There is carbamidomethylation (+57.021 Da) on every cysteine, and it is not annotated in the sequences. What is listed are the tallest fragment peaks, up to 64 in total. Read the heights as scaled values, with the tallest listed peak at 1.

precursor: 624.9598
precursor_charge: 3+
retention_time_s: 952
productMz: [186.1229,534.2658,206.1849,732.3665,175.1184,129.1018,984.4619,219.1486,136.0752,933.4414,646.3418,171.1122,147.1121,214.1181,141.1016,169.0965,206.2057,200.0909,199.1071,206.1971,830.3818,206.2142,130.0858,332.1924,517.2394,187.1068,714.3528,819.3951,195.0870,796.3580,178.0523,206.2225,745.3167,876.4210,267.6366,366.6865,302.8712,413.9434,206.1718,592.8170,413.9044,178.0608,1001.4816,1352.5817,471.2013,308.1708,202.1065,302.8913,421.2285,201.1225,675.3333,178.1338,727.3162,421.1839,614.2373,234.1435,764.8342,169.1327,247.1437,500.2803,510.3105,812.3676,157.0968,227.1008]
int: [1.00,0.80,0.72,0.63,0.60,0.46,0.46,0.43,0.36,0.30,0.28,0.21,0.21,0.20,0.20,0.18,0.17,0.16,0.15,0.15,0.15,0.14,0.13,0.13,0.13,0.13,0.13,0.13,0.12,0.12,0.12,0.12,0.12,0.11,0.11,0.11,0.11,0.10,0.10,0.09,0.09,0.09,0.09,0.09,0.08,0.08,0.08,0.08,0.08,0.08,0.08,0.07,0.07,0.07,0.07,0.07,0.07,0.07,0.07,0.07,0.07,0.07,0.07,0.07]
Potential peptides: {"NVLGHM[+31.9898]QQGGSPTPFDR": "highly likely, 85%", "something else": "less likely, 15%"}
PTMs: dioxidation on M6 | Chemical formula: C78H121N25O27S | Theoretical neutral mass: 1871.8584 Da | Mass error: -0.5 ppm | Bonds covered: 9 of 16 | Source protein: ATP-dependent 6-phosphofructokinase, muscle type (Pfkm, P47857) | Observed mass: 1871.858 Da
Fragment matches:
m/z 175.12: y1
m/z 534.27: y4
m/z 267.64: y4++
m/z 732.37: y6
m/z 366.69: y6++
m/z 819.40: y7
m/z 876.42: y8
m/z 933.44: y9
m/z 1352.58: y12
m/z 830.38: y15++
m/z 214.12: b2
m/z 812.37: b7
m/z 517.24: y4-NH3
m/z 714.35: y6-H2O
m/z 764.83: y14-H2O++
m/z 186.12: a2
m/z 308.17: int(LGH)
m/z 471.20: int(LGHM[+31.9898])

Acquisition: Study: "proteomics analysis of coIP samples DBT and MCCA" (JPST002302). The analysed material came from Mus musculus. Proteolysis was carried out with trypsin. The instrument in this experiment was Q Exactive; ions were fragmented by HCD.